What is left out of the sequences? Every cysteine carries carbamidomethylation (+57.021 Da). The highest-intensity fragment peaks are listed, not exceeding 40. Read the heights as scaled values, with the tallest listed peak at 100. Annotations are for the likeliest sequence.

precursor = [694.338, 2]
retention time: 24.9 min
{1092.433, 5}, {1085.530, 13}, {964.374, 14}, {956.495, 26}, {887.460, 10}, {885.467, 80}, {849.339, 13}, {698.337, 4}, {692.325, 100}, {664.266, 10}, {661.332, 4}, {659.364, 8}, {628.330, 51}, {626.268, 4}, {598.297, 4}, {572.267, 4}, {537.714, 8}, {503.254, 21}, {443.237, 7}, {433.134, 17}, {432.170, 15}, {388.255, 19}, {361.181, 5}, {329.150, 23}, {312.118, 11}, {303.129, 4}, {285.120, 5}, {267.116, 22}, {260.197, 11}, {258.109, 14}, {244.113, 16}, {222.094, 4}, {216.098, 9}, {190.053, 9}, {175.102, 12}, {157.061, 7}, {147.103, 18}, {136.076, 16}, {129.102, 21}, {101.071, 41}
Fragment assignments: {"260.197": "y2", "388.255": "y3", "659.364": "y6", "885.467": "y8", "443.237": "y8^2", "956.495": "y9", "303.129": "b3", "432.170": "b4", "129.102": "y1-H2O", "598.297": "y11-H2O^2", "157.061": "b2-H2O", "285.120": "b3-H2O", "101.071": "Q immonium"}
Best match: SSQEAPEAAEQLK
Assignment confidence: 99%
Runners-up: nothing close
Molecular formula: C57H94N16O24 | Calculated mass: 1386.6627 Da | Matched intensity: 36% | Backbone bonds with an ion: 6 of 12 | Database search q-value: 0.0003 | Precursor neutral mass: 1386.661 Da | Residues the ladder does not order: S1-Q3, P6-E7, A8-E10, L12-K13

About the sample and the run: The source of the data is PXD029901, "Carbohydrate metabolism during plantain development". Origin (species): Musa AAB Group. Conditions of this sample: material: fruit pulp; extract: phenol extraction, ammonium acetate precipitation, tryptic digest. Cleavage enzyme: trypsin. Instrument used: Q Exactive.